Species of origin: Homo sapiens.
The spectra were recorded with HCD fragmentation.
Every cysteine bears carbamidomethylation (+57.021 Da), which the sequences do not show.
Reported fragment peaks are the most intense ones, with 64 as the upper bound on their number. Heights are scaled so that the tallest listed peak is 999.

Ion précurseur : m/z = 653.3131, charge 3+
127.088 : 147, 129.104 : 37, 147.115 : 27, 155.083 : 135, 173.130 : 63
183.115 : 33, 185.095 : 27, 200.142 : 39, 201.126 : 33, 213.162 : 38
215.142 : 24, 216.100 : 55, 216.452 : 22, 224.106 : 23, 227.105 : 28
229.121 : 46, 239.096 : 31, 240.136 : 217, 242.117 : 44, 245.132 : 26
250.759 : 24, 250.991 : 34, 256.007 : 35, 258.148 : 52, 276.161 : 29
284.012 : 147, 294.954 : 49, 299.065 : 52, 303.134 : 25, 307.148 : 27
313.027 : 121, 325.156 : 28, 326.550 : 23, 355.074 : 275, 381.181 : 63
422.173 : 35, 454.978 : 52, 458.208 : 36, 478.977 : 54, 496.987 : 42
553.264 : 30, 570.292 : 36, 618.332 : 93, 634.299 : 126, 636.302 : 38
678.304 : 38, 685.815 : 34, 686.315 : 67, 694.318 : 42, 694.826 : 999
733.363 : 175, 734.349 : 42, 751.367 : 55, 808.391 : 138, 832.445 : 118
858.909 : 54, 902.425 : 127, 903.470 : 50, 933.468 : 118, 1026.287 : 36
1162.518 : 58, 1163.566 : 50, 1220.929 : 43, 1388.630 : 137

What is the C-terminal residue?
That is lysine (K).

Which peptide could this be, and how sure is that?
GPSTNIPENDTVDGREEK - firm

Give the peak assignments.
a2 127.09, y1-H2O 129.10, y1 147.12, b2 155.08, TV-CO internal 173.13, TV-H2O internal 183.12, PS internal 185.10, TV internal 201.13, TN internal 216.10, b3-H2O 224.11, PE internal 227.11, b3 242.12, y2-H2O 258.15, y2 276.16, STN internal 303.13, b4-H2O 325.16, b6-NH3 553.26, b6 570.29, y5 618.33, y12-H2O++ 685.82, y12-NH3++ 686.32, y12++ 694.83, y6 733.36, y13++ 751.37, y14++ 808.39, y15++ 858.91, y16++ 902.43, y8 933.47, y10 1162.52, y12 1388.63

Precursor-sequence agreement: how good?
That is an error of +7.6 ppm, since the calculated m/z is 653.3081.

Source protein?
Protein TFG (TFG, Q92734), residues 130 to 147.

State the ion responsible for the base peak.
m/z 694.826 corresponds to y12++, i.e. the last 12 residues (PENDTVDGREEK), charge 2+.